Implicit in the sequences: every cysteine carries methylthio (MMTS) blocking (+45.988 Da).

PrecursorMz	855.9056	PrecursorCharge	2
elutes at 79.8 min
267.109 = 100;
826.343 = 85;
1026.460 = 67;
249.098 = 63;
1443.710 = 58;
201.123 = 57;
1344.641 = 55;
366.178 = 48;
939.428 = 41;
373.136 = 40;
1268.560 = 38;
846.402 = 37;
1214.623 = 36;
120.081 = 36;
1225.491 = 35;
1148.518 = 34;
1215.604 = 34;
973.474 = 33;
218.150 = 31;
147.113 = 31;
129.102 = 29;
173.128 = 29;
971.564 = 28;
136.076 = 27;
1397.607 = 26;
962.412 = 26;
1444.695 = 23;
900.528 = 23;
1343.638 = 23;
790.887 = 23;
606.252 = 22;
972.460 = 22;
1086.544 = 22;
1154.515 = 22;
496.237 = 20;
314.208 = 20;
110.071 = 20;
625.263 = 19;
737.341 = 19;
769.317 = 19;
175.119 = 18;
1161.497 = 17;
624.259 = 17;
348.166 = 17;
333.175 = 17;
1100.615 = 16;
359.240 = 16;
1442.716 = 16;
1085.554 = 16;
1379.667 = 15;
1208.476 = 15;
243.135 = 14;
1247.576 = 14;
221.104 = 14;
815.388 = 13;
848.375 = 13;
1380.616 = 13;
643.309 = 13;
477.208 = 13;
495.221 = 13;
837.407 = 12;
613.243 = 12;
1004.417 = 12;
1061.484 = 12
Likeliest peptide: SLLENQSLGGSCESLK (confident)
PTMs: only the fixed ones; Molecular formula: C69H119N19O27S2; Monoisotopic mass: 1709.7964 Da; Precursor mass error: +0.1 ppm; Intensity explained: 29%; Protein match: Golgin B1 (Golgb1, G3V6A8); Species: Rattus norvegicus; Observed mass: 1709.797 Da; Stretches of unproven order: S1-L2, G10-S11, C12-L15
Peaks accounted for: 826.34 is y8, 1026.46 is y10, 201.12 is b2, 939.43 is y9, 1268.56 is y12, 147.11 is y1, 129.10 is y1-H2O, 173.13 is a2, 1397.61 is y13, 1086.54 is b11, 1154.52 is y11, 314.21 is b3, 625.26 is y5, 769.32 is y7

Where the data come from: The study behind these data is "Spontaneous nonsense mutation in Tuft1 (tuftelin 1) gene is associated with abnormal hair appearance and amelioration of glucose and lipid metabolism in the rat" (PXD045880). This sample is of Rattus norvegicus origin. Recorded for this sample: strain: BXH6 recombinant inbred; material: liver; genotype: Tuft1 nonsense mutant. The protease here was trypsin. MS2 spectra: HCD, acquired on Orbitrap Exploris 480.